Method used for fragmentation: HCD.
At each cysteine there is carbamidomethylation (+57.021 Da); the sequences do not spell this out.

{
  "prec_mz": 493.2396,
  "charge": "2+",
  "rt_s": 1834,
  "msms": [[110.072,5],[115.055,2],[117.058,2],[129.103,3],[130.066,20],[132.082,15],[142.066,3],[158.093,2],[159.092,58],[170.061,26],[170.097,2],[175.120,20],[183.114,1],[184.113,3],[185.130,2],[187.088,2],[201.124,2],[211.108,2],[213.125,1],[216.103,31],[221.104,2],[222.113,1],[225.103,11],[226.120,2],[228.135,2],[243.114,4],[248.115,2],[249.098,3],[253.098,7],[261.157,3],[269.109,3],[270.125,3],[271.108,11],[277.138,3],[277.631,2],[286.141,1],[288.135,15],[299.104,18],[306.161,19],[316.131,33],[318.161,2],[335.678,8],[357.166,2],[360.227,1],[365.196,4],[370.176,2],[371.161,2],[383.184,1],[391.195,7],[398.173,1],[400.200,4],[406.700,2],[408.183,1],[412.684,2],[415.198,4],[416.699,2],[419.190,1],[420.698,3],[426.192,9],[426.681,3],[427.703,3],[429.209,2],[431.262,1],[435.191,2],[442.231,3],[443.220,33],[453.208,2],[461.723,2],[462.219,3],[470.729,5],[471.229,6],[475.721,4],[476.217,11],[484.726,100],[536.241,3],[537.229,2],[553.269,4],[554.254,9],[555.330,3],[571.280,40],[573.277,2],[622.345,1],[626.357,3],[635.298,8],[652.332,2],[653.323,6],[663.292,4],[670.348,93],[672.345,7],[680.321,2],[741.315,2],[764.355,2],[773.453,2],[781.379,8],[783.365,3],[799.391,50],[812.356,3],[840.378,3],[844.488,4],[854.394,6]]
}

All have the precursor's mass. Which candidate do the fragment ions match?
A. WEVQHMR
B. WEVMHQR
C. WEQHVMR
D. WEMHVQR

A, that is, WEVQHMR.

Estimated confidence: confident, 99%
Annotation: 110.072: H immonium | 158.093: y1-NH3 | 159.092: W immonium | 175.120: y1 | 228.135: internal VQ | 269.109: internal HM | 277.631: y4-NH3 2+ | 286.141: y4 2+ | 288.135: a2 | 306.161: y2 | 316.131: b2 | 335.678: y5 2+ | 365.196: internal VQH | 391.195: y6-H2O 2+ | 400.200: y6 2+ | 415.198: b3 | 426.192: y3-NH3 | 443.220: y3 | 484.726: p-NH3 2+ | 553.269: y4-H2O | 554.254: y4-NH3 | 571.280: y4 | 653.323: y5-NH3 | 663.292: b5-NH3 | 670.348: y5 | 680.321: b5 | 781.379: y6-H2O | 799.391: y6